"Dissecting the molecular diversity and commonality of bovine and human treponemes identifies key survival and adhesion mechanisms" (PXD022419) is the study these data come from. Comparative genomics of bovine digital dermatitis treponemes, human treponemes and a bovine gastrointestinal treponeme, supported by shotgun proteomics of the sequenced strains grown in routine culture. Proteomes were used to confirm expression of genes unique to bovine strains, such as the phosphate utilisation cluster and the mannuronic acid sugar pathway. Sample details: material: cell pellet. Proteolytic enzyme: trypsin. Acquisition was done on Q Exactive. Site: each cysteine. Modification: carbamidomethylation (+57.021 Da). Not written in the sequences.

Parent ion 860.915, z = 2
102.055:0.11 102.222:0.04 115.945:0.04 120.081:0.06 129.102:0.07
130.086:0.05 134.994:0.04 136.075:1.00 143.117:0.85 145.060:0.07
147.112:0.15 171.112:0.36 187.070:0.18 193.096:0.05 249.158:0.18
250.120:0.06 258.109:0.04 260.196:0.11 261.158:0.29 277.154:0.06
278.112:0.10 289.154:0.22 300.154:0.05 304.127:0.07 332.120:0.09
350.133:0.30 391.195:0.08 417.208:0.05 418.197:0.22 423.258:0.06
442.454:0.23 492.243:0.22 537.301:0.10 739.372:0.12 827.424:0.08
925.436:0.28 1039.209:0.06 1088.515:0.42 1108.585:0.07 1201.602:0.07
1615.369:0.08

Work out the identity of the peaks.
147.11 -> y1, 260.20 -> y2, 423.26 -> y3, 537.30 -> y4, 739.37 -> y6, 925.44 -> y8, 171.11 -> b2, 300.15 -> b3, 129.10 -> y1-H2O, 130.09 -> y1-NH3, 143.12 -> a2, 187.07 -> int. EG, 249.16 -> int. YI-CO, 250.12 -> int. NY-CO, 258.11 -> int. ADA, 277.15 -> int. YI, 278.11 -> int. NY, 332.12 -> int. EGY-H2O, 350.13 -> int. EGY, 391.20 -> int. NYL, 102.06 -> E immonium, 136.08 -> Y immonium

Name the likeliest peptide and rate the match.
GLEGYIYADAMNYLK (99%)

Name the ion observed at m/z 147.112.
The peak at m/z 147.112 belongs to y1, i.e. the last residue (K), charge 1+.